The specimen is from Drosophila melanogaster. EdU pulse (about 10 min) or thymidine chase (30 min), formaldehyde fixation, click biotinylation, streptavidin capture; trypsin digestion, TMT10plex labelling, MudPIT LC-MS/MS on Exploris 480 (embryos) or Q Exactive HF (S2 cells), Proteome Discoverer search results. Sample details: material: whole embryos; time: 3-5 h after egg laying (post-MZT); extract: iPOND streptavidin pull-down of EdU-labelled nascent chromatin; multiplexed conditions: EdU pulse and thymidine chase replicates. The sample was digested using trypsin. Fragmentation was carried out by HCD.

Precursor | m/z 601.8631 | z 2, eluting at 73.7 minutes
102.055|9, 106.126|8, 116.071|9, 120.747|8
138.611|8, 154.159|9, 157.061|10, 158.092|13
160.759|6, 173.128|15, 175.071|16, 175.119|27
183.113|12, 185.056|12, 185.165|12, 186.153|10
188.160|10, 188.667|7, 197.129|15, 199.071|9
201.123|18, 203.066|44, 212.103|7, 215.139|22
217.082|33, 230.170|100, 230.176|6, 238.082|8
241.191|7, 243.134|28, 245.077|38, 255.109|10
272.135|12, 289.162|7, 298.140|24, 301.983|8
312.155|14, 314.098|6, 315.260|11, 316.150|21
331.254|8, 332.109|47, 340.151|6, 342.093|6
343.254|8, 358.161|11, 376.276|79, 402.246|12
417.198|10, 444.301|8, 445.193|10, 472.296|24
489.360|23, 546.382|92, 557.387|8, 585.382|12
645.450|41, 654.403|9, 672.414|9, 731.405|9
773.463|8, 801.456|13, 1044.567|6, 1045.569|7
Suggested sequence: LSDELVGLK(+229.16)
Est. probability: 0.99
Modified residues: a TMT 6/10/11-plex tag on K9 | Monoisotopic mass: 1201.7121 Da | Share of listed intensity explained: 47% | Backbone bonds with an ion: 7 of 8 | Neutral mass: 1201.712 Da
Ion assignments:
y1 376.276
y2 489.360
y3 546.382
y4 645.450
b2 201.123
b3 316.150
b4 445.193
b2-H2O 183.113
b3-H2O 298.140
a2 173.128
a4 417.198
internal SDE-H2O 314.098
internal SDE 332.109
internal DEL-H2O 340.151
internal DEL 358.161
E immonium 102.055
tag ion 230.170